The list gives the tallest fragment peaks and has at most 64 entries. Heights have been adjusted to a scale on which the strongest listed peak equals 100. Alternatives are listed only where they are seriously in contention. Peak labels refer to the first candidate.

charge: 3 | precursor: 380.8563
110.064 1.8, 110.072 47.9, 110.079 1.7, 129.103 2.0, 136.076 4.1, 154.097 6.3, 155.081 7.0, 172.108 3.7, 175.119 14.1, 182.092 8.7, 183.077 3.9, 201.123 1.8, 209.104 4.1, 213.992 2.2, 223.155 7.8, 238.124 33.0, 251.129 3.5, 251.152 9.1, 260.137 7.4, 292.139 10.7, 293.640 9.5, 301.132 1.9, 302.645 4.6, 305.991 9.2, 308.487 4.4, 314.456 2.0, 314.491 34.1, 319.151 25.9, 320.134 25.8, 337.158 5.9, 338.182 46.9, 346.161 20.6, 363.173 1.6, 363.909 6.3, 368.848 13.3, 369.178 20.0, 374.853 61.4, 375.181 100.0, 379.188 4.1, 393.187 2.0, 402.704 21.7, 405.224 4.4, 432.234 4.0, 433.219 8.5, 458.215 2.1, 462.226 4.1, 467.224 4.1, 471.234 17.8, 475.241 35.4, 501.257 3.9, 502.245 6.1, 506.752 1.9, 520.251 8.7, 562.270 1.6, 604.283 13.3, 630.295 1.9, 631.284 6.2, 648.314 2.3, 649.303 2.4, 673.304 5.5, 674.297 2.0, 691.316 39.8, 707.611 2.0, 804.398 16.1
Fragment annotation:
175.119  y1
338.182  y2
475.241  y3
238.124  y3 2+
604.283  y4
302.645  y4 2+
691.316  y5
346.161  y5 2+
804.398  y6
402.704  y6 2+
471.234  y7 2+
314.491  y7 3+
506.752  y8 2+
337.158  b3
458.215  y3-NH3
293.640  y4-H2O 2+
673.304  y5-H2O
462.226  y7-H2O 2+
182.092  b2-H2O
183.077  b2-NH3
319.151  b3-H2O
320.134  b3-NH3
432.234  b4-H2O
433.219  b4-NH3
520.251  b5-NH3
260.137  b5-H2O 2+
648.314  b6-H2O
393.187  b7-H2O 2+
172.108  a2
374.853  precursor-H2O 3+
375.181  precursor-NH3 3+
201.123  int(LS)
209.104  int(AH)
223.155  int(HL-CO)
251.152  int(HL)
301.132  int(HY)
467.224  int(HLSE)
110.072  Imm-H
136.076  Imm-Y
Leading candidate: QAHLSEHYR (99%)
Molecular formula: C49H73N17O15; Error: -0.1 ppm; Backbone bonds with an ion: 8 of 8; Species: Homo sapiens; Residues the ladder does not order: none

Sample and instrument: organism=Homo sapiens. The sample was digested using trypsin. For these spectra the fragmentation method was HCD.